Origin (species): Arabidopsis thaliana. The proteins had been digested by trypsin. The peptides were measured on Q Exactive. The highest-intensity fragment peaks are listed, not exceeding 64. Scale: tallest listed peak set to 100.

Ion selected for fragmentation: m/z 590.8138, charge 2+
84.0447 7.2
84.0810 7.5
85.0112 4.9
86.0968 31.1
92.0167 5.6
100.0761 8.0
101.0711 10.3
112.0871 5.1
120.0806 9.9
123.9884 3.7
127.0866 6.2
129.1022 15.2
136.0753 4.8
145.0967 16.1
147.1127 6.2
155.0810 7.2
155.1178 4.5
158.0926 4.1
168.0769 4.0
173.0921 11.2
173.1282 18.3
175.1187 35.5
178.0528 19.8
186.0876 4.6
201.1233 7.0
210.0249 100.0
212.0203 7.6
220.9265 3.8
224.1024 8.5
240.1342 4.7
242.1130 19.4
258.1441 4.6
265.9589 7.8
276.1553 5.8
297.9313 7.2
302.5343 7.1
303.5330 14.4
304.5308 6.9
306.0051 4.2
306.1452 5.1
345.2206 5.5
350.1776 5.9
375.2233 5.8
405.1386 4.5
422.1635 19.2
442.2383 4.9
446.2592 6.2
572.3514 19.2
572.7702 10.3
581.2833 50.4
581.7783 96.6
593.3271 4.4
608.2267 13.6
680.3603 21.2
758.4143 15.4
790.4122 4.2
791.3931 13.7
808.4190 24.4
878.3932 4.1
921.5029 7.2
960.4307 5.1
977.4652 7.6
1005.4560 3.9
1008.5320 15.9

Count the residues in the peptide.
Length: 11 residues.

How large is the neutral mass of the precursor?
1179.613 Da, where the mass equals 2 times (m/z − 1.00728).

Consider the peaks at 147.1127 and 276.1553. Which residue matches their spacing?
That is a gap of 129.0426, so it matches glutamate (E) (residue mass 129.0426).

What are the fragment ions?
{"y1": 147.1127, "y2": 276.1553, "y3": 375.2233, "y4": 446.2592, "y5": 593.3271, "y6": 680.3603, "y7": 808.4190, "y8": 921.5029, "y9": 1008.5320, "b2": 173.0921, "y1-H2O": 129.1022, "y2-H2O": 258.1441, "y7-H2O": 790.4122, "y7-NH3": 791.3931, "b2-H2O": 155.0810, "b3-H2O": 242.1130, "a2": 145.0967, "internal SFA": 306.1452, "imm. E-H2O": 84.0447, "imm. K-NH3": 84.0810, "imm. L/I": 86.0968, "imm. Q": 101.0711, "imm. F": 120.0806}

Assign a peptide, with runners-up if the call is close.
ATSIQSFAVEK - confident, 99%

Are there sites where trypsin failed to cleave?
No missed cleavages.

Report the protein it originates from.
(thale cress) hypothetical protein (AT9943_LOCUS19033, A0A7G2F853), residues 1596 to 1606; it is shared, with other genes numbering 4.